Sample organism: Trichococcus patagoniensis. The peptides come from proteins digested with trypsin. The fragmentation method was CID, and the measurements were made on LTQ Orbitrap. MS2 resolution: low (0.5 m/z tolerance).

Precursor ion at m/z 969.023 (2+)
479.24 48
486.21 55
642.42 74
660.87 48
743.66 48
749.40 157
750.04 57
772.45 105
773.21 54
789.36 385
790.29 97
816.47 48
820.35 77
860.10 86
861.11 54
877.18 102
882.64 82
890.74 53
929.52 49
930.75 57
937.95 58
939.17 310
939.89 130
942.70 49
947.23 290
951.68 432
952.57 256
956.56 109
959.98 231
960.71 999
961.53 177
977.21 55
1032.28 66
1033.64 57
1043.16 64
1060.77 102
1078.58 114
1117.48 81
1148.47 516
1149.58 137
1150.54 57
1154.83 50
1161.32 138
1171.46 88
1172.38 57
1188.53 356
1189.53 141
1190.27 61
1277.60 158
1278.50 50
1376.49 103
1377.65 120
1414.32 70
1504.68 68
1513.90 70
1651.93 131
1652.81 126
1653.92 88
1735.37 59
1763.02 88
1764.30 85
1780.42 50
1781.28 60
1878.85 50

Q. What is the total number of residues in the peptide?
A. The peptide is 17 residues long.

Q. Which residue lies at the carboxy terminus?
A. Arginine (R).

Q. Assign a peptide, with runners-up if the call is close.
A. REFKVEATVGAPQVSYR - confident, 99%

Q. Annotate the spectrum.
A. 642.42 -> b5-18; 749.40 -> y6; 772.45 -> b6-17; 789.36 -> b6; 790.29 -> b6 iso1; 820.35 -> y7; 877.18 -> y8; 959.98 -> p-18^2+; 1060.77 -> b9; 1117.48 -> b10; 1148.47 -> y11; 1149.58 -> y11 iso1; 1171.46 -> b11-17; 1172.38 -> b11-17 iso1; 1188.53 -> b11; 1189.53 -> b11 iso1; 1277.60 -> y12; 1278.50 -> y12 iso1; 1376.49 -> y13; 1504.68 -> y14; 1651.93 -> y15; 1652.81 -> y15 iso1; 1763.02 -> b16

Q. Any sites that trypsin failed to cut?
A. 2, on the C-terminal side of R1 and K4.

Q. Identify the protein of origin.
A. Elongation factor G (fusA, A0A2T5IP98), residues 467 to 483.